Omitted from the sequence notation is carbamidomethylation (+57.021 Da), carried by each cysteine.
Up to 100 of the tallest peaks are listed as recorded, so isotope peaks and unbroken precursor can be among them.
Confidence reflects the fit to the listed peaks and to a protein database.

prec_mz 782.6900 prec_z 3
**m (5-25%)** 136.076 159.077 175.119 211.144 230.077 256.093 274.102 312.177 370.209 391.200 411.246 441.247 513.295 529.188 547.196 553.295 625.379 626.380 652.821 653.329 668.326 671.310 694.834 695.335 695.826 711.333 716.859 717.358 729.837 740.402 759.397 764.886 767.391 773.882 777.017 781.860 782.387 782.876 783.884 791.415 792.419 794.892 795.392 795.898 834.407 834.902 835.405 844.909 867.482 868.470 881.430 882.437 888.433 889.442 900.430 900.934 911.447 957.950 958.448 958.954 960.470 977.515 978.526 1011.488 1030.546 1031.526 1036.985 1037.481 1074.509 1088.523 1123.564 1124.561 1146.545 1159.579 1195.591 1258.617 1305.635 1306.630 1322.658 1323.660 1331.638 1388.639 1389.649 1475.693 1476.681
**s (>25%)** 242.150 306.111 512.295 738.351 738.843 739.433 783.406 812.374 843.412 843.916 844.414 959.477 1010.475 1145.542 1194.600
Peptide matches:
#1 GTDGTDNPLSGGDQYQN(deam)ITVHR | speculative, 35%
#2 GTDGTDNPLSGGDQYQ(deam)NITVHR | speculative, 30%
#3 GTDGTDNPLSGGDQ(deam)YQNITVHR | speculative, 30%
These differ only in where the modification sits.
Protein: X-ray repair cross-complementing protein 5 (XRCC5, P13010) | Location: 60-81 | Neutral mass: 2345.048 Da
What each peak is, taking the likeliest candidate:
- Y immonium, 136.076
- b2, 159.077
- y1, 175.119
- internal PL, 211.144
- internal DN, 230.077
- b3-18, 256.093
- b3, 274.102
- y2, 312.177
- y3, 411.246
- y4, 512.295
- y4 13C, 513.295
- b6-18, 529.188
- b6, 547.196
- y5, 625.379
- y5 13C, 626.380
- y12^2, 694.834
- y12^2 13C, 695.335
- y13-17^2, 729.837
- y13^2, 738.351
- y6, 740.402
- precursor-17^3, 777.017
- y14^2, 794.892
- y14^2 13C, 795.392
- y14^2 13C2, 795.898
- y15-18^2, 834.407
- y15-17^2, 834.902
- y15-17^2 13C, 835.405
- y15^2, 843.412
- y15^2 13C, 843.916
- y15^2 13C2, 844.414
- y15^2 13C3, 844.909
- y7, 868.470
- y16^2, 900.430
- y16^2 13C, 900.934
- y17^2, 957.950
- y17^2 13C, 958.448
- y17^2 13C2, 958.954
- y8, 1031.526
- y19^2, 1036.985
- y19^2 13C, 1037.481
- y9, 1159.579
- y11, 1331.638
- y12, 1388.639
- y12 13C, 1389.649
- y13, 1475.693
Likely also present: IQQAIENVDFSTAK [z=2] - b2 242.150, b3 370.209, b4 441.247, y5 553.295, y6 668.326, y7 767.391, y8 881.430, y9 1010.475, y10 1123.564, y11 1194.600, y12 1322.658

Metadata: The material is from Homo sapiens. The sample: run type: fraction series; strain: HEK293; material: cells; fraction: 07. Fragmentation | HCD.